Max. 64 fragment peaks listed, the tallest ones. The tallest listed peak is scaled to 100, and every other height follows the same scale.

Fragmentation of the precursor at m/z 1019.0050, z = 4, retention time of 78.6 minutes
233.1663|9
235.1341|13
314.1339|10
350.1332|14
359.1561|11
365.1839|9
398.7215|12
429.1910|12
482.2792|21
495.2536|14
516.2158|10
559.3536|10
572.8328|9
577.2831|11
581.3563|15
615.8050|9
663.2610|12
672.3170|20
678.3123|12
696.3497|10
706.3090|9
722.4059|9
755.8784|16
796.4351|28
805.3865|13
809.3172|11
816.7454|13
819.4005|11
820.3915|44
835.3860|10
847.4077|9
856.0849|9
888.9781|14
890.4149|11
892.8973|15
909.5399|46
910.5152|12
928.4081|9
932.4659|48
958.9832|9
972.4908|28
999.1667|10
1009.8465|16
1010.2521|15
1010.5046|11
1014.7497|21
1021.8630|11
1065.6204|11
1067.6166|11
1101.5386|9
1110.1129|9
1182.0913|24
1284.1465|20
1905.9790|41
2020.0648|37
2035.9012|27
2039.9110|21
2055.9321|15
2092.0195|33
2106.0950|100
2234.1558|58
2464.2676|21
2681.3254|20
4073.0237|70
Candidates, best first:
#1 (+42.01)-SDEGKLFIGGLSFDTTEQSLEDAFSKYGVITNVHVAR (90%)
Calculated monoisotopic mass: 4072.0066 Da; Error: -3.8 ppm; Intensity explained: 53%; Backbone bonds with an ion: 17 of 36; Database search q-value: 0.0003; Measured neutral mass: 4071.991 Da; Order taken from the database: S1-L6, L11-T15, S19-L20, D22-F24, S25-Y27, G28-V29, T31-N32, H34-R37
Labelled peaks:
mz,ion
350.1332,internal SFD
359.1561,internal TEQ
398.7215,y(7)(2+)
482.2792,y(4)
495.2536,b(9)(2+)
581.3563,y(5)
672.3170,b(6)
722.4059,y(13)(2+)
796.4351,y(7)
805.3865,b(15)(2+)
819.4005,b(7)
847.4077,b(16)-NH3(2+)
888.9781,y(16)(2+)
909.5399,y(8)
932.4659,b(8)
1009.8465,y(27)(3+)
1014.7497,parent-NH3(4+)
1065.6204,y(10)
1182.0913,y(21)(2+)
1905.9790,y(17)
2106.0950,y(19)
2234.1558,y(20)
2464.2676,y(22)
4073.0237,parent

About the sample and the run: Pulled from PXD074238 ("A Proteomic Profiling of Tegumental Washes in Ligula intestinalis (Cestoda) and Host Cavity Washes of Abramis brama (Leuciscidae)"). Sample conditions: extract: PBS wash with protease inhibitors. The sample was digested using trypsin. The instrument used was timsTOF Pro.